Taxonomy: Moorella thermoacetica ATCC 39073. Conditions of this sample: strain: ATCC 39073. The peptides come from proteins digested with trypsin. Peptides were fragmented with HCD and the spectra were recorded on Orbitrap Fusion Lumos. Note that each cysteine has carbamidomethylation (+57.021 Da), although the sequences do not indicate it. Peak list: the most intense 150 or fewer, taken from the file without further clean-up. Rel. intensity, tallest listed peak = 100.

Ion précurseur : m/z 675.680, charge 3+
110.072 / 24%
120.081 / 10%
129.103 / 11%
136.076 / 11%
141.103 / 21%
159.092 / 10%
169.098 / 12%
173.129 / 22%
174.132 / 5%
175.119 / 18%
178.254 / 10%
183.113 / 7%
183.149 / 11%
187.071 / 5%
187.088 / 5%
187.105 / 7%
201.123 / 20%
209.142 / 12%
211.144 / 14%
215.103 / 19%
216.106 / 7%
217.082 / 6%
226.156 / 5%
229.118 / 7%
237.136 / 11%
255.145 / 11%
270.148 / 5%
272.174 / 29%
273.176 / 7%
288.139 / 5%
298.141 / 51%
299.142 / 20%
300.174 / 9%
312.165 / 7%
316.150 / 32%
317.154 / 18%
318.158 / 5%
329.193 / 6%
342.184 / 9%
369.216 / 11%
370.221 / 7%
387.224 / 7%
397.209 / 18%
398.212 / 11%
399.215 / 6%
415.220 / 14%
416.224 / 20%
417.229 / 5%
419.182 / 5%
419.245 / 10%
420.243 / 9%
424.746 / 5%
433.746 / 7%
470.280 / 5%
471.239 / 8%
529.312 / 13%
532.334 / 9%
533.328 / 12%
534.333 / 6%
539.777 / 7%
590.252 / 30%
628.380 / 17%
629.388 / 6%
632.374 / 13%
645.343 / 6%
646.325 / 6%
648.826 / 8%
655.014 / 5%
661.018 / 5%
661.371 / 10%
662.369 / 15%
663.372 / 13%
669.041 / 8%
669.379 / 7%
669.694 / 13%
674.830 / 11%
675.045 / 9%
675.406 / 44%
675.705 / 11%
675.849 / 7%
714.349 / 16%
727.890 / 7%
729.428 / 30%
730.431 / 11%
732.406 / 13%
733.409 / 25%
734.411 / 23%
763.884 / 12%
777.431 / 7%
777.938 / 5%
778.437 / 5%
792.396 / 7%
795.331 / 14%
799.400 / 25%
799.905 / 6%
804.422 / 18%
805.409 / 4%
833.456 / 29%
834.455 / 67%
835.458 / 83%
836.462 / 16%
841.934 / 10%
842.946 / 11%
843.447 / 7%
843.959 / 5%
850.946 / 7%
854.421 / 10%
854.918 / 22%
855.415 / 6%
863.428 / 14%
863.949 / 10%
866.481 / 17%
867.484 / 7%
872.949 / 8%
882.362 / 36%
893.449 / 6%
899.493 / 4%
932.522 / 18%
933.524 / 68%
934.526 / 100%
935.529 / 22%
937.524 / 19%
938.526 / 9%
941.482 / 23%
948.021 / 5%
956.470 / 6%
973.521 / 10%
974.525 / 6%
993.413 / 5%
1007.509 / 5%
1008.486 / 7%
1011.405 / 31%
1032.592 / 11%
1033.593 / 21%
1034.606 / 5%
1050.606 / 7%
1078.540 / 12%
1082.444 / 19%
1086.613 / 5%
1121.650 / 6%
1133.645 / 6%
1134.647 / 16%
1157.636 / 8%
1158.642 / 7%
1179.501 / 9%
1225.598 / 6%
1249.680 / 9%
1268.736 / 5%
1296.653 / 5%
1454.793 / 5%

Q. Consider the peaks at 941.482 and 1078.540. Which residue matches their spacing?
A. The difference is 137.058, which corresponds to histidine (H), residue mass 137.059.

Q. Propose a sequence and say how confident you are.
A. LWQAVMAFHHGDGLLSSR (probable)

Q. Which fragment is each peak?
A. 110.072 = imm H; 120.081 = imm F; 159.092 = imm W; 175.119 = y1; 272.174 = a2; 273.176 = a2 M+1; 300.174 = b2; 471.239 = y9(2+); 539.777 = y10(2+); 632.374 = y6; 648.826 = y12(2+); 714.349 = y13(2+); 763.884 = y14(2+); 799.400 = y15(2+); 799.905 = y15(2+) M+1; 804.422 = y8; 854.421 = y16-H2O(2+); 854.918 = y16-NH3(2+); 855.415 = y16-NH3(2+) M+1; 863.428 = y16(2+); 941.482 = y9; 956.470 = y17(2+); 1078.540 = y10; 1225.598 = y11; 1296.653 = y12

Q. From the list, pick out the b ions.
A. b2.

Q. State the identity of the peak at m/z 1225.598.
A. The m/z 1225.598 peak is y11, meaning the last 11 residues (FHHGDGLLSSR), charge 1+.

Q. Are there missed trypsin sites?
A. It has none.

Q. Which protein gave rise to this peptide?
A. O-antigen polymerase (Moth_1253, Q2RJ22), residues 788 to 805 (shared; other genes: 1).